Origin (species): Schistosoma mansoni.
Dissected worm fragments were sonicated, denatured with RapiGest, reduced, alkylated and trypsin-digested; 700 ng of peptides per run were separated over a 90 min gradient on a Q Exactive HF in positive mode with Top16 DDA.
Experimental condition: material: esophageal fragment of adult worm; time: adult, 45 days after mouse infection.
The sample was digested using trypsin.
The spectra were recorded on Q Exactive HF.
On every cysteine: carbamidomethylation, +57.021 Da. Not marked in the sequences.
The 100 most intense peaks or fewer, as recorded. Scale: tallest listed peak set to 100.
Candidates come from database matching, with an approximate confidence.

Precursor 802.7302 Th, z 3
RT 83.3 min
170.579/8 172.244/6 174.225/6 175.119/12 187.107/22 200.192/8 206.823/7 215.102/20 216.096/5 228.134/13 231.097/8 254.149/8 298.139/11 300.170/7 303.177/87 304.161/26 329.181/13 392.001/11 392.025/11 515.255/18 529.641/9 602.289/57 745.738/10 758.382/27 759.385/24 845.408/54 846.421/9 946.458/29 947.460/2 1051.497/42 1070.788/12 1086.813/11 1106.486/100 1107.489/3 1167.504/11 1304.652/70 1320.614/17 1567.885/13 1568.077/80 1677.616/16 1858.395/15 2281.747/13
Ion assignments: 175.12 = y1 +R; 303.18 = y2 +Q; 515.26 = y4 +PD; 602.29 = y5 +S; 758.38 = y7 +GV; 845.41 = y8 +S; 946.46 = y9 +T; 1106.49 = y10 +C; 1320.61 = y12 +TI; 215.10 = b2 +DV; 298.14 = b3-H2O; 187.11 = a2; 216.10 = internal SQ; 231.10 = internal TE; 329.18 = internal ISQ; 759.39 = y7+i; 947.46 = y9+i; 1107.49 = y10+i
Possible sequences: {"DVTESISQLLTICTSGVSPDQR": "very likely"}
Modified residues: only the fixed ones; Elemental formula: C99H168N28O39S; Mass error: -2.3 ppm; Backbone bonds with an ion: 10 of 21; Residues whose order the peaks leave open: D1-V2, T3-L10, T11-I12, G16-V17, P19-D20